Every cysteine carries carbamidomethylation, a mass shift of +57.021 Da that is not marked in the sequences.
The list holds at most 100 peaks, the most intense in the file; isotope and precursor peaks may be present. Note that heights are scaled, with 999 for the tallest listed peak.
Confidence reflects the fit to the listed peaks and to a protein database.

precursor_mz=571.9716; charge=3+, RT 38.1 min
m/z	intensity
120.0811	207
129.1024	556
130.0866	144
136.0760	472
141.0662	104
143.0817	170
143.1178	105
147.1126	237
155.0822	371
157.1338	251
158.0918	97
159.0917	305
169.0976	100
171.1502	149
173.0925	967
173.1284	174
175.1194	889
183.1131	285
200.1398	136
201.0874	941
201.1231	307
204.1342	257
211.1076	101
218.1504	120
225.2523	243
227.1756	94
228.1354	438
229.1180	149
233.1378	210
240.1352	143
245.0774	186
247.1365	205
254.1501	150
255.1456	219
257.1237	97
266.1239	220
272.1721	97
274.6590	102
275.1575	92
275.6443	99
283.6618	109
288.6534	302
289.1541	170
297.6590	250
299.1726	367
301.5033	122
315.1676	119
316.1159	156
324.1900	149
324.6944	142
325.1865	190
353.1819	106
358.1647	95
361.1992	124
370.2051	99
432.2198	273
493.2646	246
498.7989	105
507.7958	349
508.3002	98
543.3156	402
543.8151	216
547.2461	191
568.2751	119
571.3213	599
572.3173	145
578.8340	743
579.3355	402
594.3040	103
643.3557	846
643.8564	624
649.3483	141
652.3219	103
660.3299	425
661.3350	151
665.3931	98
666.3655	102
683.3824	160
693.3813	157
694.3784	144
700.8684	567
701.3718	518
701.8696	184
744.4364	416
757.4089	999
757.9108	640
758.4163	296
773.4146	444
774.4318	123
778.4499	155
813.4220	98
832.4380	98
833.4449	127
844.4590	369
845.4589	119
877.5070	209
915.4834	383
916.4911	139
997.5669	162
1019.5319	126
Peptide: AELDEAAGGRPVYLPR
Confidence: secure, 99%
Matched intensity: 45%; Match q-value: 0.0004; Measured neutral mass: 1712.893 Da
Assignments: imm Y at 136.0760 | y1-NH3 at 158.0918 | a2 at 173.0925 | y1 at 175.1194 | b2 at 201.0874 | y2-NH3 at 255.1456 | int AAGG at 257.1237 | y2 at 272.1721 | int DEA at 316.1159 | y9^2 at 507.7958 | y9^2+i at 508.3002 | y10^2 at 543.3156 | y10^2+i at 543.8151 | y11^2 at 578.8340 | y11^2+i at 579.3355 | y12^2 at 643.3557 | y12^2+i at 643.8564 | y13^2 at 700.8684 | y13^2+i at 701.3718 | y13^2+2i at 701.8696 | y6 at 744.4364 | y14^2 at 757.4089 | y14^2+i at 757.9108 | y14^2+2i at 758.4163 | y15-NH3^2 at 813.4220 | y9-NH3 at 997.5669

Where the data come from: The biological source of the sample is Streptomyces peucetius subsp. caesius. Digestion: trypsin. Instrument: Q Exactive HF, HCD.